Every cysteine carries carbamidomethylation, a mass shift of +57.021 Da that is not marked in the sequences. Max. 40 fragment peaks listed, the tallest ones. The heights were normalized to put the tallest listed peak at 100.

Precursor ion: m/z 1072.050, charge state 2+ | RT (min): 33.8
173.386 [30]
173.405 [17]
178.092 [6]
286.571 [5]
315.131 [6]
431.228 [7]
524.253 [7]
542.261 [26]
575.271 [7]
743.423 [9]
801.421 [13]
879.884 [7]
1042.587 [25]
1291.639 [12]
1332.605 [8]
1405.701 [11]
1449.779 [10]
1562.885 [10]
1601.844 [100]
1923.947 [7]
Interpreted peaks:
ion	m/z
y7	743.42
y10	1042.59
y13	1405.70
y15	1601.84
y15²⁺	801.42
b3	315.13
b6	542.26
b6-H2O	524.25
int. PVFS	431.23
Best candidate: GEQAGVPVFSEPTTPVEVATK
Certainty: 0.90
Other contenders: none close
Modifications: none
Elemental formula: C95H151N23O33
Calculated monoisotopic mass: 2142.0845 Da
Matched intensity: 63%
Taxon: Ferrimicrobium acidiphilum
Observed mass: 2142.085 Da
Peptide ends: one end was not made by the enzyme
Order taken from the database: G1-Q3, A4-V6, P7-V8, F9-E11, P12-T14, P15-K21

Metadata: Sample from Ferrimicrobium acidiphilum DSM 19497. The study asks which respiratory proteins let the acidophilic actinobacterium Ferrimicrobium acidiphilum oxidise extracellular ferrous iron, combining in situ absorbance kinetics on intact cells with genomic and proteomic analysis. For the proteome, a single cell pellet was digested and fractionated offline into 12 fractions, each analysed by LC-MS/MS. Digestion was done with trypsin. Precursors were fragmented using HCD; instrument: Orbitrap Fusion.